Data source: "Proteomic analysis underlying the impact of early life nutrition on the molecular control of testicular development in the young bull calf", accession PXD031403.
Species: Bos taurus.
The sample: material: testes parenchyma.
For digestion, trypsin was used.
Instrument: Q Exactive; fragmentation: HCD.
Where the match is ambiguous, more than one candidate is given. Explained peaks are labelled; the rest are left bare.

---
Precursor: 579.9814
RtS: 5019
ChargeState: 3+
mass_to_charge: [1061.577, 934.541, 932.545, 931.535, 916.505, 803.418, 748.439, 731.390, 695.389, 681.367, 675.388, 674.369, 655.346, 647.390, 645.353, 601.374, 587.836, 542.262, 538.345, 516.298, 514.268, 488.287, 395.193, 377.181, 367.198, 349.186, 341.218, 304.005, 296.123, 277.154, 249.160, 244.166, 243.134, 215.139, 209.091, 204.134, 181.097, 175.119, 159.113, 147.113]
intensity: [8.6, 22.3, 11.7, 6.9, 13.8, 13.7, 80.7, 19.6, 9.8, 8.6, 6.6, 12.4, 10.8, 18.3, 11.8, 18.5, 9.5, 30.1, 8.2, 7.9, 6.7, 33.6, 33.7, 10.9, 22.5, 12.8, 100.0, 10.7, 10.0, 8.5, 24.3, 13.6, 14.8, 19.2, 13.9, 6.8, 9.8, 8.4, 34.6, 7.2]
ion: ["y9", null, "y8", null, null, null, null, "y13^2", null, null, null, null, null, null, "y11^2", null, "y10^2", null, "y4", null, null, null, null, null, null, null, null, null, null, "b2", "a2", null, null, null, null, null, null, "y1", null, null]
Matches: {"LYTADLESGLHHLLR": 0.99}
Mods: none
Intensity explained: 15%
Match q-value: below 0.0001
Order not shown by the fragments: L1-Y2, T3-A4, S8-H11, H12-L14